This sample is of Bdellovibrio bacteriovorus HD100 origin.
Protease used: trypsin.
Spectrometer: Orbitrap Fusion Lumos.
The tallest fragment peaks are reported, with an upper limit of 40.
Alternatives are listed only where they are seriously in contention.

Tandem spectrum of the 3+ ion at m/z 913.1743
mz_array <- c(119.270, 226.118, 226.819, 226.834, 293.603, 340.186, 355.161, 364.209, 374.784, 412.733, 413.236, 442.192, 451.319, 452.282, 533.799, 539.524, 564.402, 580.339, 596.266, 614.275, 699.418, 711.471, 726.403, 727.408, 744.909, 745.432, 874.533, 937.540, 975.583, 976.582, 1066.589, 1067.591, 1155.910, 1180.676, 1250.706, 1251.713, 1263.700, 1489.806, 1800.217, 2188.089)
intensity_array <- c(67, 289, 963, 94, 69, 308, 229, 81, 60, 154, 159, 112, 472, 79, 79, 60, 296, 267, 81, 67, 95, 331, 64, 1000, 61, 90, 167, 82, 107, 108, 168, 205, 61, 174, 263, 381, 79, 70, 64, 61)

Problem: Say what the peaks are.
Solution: y1 (451.319), y2 (564.402), y3 (711.471), y4 (874.533), y5 (975.583), b1 (452.282), b3 (580.339), b4 (727.408), b6 (937.540), b7 (1066.589), b9 (1250.706), a4 (699.418), PQ internal (226.118), PIE internal (340.186), PQE internal (355.161), PQES internal (442.192), PQESAT internal (614.275), y5 isotope (976.582), b7 isotope (1067.591), b9 isotope (1251.713)

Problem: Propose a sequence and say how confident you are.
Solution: (tmtpro)-FGAFPIELAPQESATYFIK(tmtpro)
Probability correct: 99%

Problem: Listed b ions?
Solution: b1, b3, b4, b6, b7 and b9.

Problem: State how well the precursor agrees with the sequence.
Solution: From the calculated m/z, 913.1747, an error of -0.5 ppm follows.

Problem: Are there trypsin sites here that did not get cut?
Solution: No missed sites.

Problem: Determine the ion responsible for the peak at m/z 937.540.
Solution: For m/z 937.540, the assignment is b6: the first 6 residues (FGAFPI), charge 1+.